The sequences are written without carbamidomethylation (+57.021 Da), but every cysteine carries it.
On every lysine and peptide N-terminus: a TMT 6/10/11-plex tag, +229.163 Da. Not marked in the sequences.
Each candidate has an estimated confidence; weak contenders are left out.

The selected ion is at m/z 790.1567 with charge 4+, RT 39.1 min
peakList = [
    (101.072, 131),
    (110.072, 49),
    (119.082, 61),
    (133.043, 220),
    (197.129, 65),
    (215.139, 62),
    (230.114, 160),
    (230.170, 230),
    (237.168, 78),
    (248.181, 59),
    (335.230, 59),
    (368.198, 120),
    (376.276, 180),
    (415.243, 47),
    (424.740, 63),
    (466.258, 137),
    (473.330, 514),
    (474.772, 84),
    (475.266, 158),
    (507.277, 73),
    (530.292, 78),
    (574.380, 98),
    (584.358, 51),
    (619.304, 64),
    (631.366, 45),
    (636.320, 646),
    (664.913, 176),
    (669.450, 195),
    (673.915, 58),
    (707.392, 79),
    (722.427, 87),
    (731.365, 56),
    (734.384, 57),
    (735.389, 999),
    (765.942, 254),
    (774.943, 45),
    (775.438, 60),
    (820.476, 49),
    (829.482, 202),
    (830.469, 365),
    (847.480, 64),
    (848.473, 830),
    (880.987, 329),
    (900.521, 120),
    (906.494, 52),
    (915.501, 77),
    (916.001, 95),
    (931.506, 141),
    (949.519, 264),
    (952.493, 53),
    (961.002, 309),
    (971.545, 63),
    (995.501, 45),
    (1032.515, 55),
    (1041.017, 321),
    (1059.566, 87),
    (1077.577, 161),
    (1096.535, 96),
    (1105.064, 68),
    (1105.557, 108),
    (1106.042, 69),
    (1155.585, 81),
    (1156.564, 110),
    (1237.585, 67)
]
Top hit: no reliable match
Neutral mass: 3156.598 Da

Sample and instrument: Origin (species): Rattus norvegicus. Sample conditions: material: adenohypophysis; multiplexed conditions: negative control and GnRH (gonadorelin) treated. Protein cleavage by trypsin. MS/MS on Q Exactive HF, fragmentation by HCD.